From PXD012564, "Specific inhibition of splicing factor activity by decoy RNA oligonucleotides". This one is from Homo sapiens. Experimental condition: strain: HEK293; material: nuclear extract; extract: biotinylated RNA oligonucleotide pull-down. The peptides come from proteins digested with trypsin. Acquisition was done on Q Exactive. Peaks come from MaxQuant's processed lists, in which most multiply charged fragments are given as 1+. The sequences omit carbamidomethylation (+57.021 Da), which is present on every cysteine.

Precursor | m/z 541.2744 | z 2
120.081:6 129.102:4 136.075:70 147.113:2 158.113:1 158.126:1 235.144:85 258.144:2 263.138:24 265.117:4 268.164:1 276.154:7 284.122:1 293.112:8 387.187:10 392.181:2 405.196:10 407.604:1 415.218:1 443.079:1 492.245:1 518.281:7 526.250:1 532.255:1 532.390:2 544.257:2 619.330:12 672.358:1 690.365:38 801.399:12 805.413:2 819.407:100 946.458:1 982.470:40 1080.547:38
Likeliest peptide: VYEATIEEK, probability 0.99
Modified residues: none; Elemental formula: C48H76N10O18; Calculated mass: 1080.5339 Da; Error: +0.3 ppm; Backbone bonds with an ion: 8 of 8; Precursor neutral mass: 1080.534 Da; Stretches of unproven order: none
Matched peaks: 129.10 = y1-H2O+, 136.08 = immonium Y, 147.11 = y1+, 235.14 = a2+, 258.14 = y2-H2O+, 263.14 = b2+, 265.12 = int YE-CO, 276.15 = y2+, 293.11 = int YE, 387.19 = y3-H2O+, 392.18 = b3+, 405.20 = y3+, 415.22 = int EATI, 518.28 = y4+, 619.33 = y5+, 672.36 = y6-H2O+, 690.37 = y6+, 801.40 = y7-H2O+, 819.41 = y7+, 982.47 = y8+